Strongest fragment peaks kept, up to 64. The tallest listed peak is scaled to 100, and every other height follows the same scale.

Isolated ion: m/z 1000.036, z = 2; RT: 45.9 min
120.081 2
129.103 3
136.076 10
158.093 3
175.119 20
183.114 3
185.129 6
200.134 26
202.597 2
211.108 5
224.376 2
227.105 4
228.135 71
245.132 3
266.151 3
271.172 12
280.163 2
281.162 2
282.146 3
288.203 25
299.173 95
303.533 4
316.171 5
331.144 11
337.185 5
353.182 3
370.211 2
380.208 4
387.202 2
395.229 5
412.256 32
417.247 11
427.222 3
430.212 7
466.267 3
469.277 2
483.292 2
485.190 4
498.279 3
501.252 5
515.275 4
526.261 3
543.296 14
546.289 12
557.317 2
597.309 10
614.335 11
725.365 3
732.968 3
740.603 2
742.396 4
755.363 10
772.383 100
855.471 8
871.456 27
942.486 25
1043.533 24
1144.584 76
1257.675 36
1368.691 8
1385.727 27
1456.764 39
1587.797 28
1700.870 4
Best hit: NLALMAQITTAVPEEEIR
Conf.: very strong
Modified residues: none; Formula: C86H147N23O29S; Bonds covered: 15 of 17; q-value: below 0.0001; Source protein: DNA-directed RNA polymerase subunit beta (PF1564, Q8U0M3); Neutral mass: 1998.057 Da; Residues whose order the peaks leave open: N1-L2, P13-E14
Ions assigned: y6 (772.383), b3 (299.173), y10 (1144.584), b2 (228.135), y13 (1456.764), y11 (1257.675), b4 (412.256), y14 (1587.797), y7 (871.456), y12 (1385.727), y2 (288.203), y8 (942.486), y9 (1043.533), y1 (175.119), b5 (543.296), y4 (546.289), internal MAQ (331.144), y3 (417.247), b6 (614.335), b6-NH3 (597.309), y6-NH3 (755.363), y12-NH3 (1368.691), b8 (855.471), internal LA (185.129), internal ALM (316.171), b4-NH3 (395.229), b2-NH3 (211.108), b7 (742.396), internal PE (227.105), internal PEEE (485.190), b7-NH3 (725.365), internal LM (245.132), y1-NH3 (158.093), b3-NH3 (282.146), b3-H2O (281.162)

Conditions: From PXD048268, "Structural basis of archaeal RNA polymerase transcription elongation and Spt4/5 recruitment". The sample analysed here came from Pyrococcus furiosus. The protease used was trypsin. Instrument | Q Exactive HF.